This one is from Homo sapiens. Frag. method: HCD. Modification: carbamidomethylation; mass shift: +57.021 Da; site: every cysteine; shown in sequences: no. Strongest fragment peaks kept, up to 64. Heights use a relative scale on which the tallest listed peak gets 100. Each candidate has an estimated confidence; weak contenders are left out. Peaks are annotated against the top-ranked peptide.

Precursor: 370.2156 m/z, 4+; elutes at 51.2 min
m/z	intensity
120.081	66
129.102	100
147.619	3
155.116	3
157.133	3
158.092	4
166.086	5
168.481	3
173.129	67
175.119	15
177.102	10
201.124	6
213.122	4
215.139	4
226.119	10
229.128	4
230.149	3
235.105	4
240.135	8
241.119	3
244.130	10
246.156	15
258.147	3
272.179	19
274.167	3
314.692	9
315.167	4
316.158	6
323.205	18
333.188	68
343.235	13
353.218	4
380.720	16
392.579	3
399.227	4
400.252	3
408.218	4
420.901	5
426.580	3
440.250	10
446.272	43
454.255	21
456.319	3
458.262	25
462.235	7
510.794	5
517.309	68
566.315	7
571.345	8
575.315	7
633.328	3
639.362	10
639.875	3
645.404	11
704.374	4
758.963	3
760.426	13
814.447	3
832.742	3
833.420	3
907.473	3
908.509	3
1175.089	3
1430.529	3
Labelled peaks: 175.119 [y_1 +R]; 246.156 [y_2 +A]; 333.188 [y_3 +S]; 446.272 [y_4 +I]; 517.309 [y_5 +A]; 645.404 [y_6 +K]; 323.205 [y_6++]; 760.426 [y_7 +D]; 380.720 [y_7++]; 454.255 [y_8++ +F]; 510.794 [y_9++ +I]; 575.315 [y_10++ +E]; 639.362 [y_11++ +K]; 426.580 [y_11+++]; 201.124 [b_2 +SI]; 458.262 [b_4 +KE]; 571.345 [b_5 +I]; 158.092 [y_1-NH3]; 229.128 [y_2-NH3]; 316.158 [y_3-NH3]; 314.692 [y_6-NH3++]; 566.315 [y_10-H2O++]; 440.250 [b_4-H2O]; 408.218 [b_7-H2O++]; 173.129 [a_2]; 230.149 [internal KE-CO]; 240.135 [internal KE-H2O]; 244.130 [internal DK]; 258.147 [internal KE]; 315.167 [internal DKA]; 462.235 [internal FDKA]; 120.081 [immonium F]
Peptide call: SIKEIFDKAISAR (confidence 99%)
Chemical formula: C66H112N18O20
Precursor error: +2.2 ppm
Bonds covered: 11 of 12
Organism: Homo sapiens
Neutral mass: 1476.833 Da
Order not fixed by the main ion series: S1-I2